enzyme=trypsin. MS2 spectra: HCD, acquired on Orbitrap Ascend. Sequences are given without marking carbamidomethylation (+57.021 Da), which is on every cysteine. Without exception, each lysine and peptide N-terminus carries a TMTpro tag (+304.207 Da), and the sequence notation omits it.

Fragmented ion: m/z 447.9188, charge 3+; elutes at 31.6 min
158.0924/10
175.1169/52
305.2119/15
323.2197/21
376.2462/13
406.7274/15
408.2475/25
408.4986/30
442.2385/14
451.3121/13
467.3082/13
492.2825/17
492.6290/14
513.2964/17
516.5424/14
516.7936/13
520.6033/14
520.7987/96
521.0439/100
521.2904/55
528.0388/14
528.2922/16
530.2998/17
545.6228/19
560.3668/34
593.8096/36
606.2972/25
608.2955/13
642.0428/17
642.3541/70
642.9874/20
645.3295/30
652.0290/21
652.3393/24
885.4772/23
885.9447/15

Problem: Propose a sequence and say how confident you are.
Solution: {"AALHDQLNR": "very strong"}

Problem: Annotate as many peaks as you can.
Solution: 175.1169 = y1; 530.2998 = y4; 645.3295 = y5; 376.2462 = b1; 560.3668 = b3; 406.7274 = b5^2; 158.0924 = y1-NH3; 442.2385 = p-NH3^3; 305.2119 = tag ion

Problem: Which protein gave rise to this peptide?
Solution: snRNA-activating protein complex subunit 5 (SNAPC5, O75971, Homo sapiens), residues 20 to 28 (not unique: other genes encoding it, 1).